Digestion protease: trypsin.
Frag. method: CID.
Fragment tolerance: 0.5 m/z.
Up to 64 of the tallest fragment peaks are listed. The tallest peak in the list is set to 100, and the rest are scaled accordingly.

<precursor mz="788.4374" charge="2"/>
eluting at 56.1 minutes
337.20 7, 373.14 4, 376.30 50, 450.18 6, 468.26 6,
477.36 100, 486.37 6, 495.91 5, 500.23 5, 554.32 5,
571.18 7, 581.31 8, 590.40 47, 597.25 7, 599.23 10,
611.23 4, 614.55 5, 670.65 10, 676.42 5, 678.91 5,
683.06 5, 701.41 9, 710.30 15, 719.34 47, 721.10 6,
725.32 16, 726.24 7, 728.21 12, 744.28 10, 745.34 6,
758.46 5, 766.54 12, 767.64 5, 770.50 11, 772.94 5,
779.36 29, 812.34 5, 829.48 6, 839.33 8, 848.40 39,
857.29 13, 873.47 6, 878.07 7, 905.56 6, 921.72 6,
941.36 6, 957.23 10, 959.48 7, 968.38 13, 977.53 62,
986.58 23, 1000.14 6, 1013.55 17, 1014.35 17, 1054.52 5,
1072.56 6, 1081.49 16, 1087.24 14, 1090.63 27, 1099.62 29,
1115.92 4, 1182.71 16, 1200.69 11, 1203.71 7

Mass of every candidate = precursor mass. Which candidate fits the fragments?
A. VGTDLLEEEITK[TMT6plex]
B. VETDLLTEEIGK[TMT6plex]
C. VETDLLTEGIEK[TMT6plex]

Best fit: A
b and y ions matched in the spectrum: 17 for A, 3 for B and 3 for C.

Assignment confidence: 99%
Ion assignments:
* 477.36 = y2
* 977.53 = y6
* 376.30 = y1
* 590.40 = y3
* 719.34 = y4
* 848.40 = y5
* 779.36 = precursor-18(2+)
* 1099.62 = b10
* 1090.63 = y7
* 986.58 = b9
* 1081.49 = b10-18
* 1182.71 = b11-18
* 710.30 = b7-18 or y10(2+)
* 857.29 = b8
* 968.38 = b9-18
* 728.21 = b7
* 1200.69 = b11
* 599.23 = b6
* 701.41 = y4-18 or y10-18(2+)
* 581.31 = b6-18
* 839.33 = b8-18
* 959.48 = y6-18
* 1203.71 = y8
* 486.37 = b5
* 468.26 = b5-18
* 1072.56 = y7-18
* 829.48 = a8
* 373.14 = b4